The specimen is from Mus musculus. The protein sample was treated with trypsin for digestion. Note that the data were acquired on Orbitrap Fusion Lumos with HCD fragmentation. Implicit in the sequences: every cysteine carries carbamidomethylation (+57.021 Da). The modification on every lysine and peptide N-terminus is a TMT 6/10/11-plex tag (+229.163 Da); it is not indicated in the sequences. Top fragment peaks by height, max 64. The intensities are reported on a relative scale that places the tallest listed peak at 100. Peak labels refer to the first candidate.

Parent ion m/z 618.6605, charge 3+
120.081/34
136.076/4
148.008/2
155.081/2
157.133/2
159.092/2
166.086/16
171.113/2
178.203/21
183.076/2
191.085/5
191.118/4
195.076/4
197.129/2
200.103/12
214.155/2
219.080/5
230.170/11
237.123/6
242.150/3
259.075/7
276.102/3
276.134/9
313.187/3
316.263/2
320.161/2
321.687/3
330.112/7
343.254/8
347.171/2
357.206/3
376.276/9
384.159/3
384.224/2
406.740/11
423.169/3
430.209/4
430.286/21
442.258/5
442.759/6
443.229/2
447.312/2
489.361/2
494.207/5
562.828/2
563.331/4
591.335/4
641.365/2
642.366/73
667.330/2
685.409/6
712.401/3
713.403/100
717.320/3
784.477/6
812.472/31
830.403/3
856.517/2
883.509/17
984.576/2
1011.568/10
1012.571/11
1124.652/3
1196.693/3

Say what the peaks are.
imm(F) 120.081 | y1 166.086 | AV internal 171.113 | M(+15.99)A-CO internal 191.085 | AQ internal 200.103 | QL-CO internal 214.155 | M(+15.99)A internal 219.080 | cleaved tag 230.170 | y2 237.123 | QL internal 242.150 | QM(+15.99) internal 276.102 | FQ internal 276.134 | AQL internal 313.187 | y3-CH4SO 320.161 | b1 343.254 | AFQ internal 347.171 | y3 384.159 | AQLA internal 384.224 | FQM(+15.99) internal 423.169 | b2 430.286 | y4-H2O 494.207 | b4 642.366 | a5 685.409 | b5 713.403 | a6 784.477 | b6 812.472 | b7 883.509 | b8 1011.568 | b8 M+1 1012.571 | b9 1124.652

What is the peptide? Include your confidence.
1) LSPDAVAQLAFQM(+15.99)AF (confidence 0.99)

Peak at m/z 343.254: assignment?
What appears at m/z 343.254 is b1, namely the first residue (L), charge 1+.

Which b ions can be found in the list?
b1, b2, b4, b5, b6, b7, b8 and b9.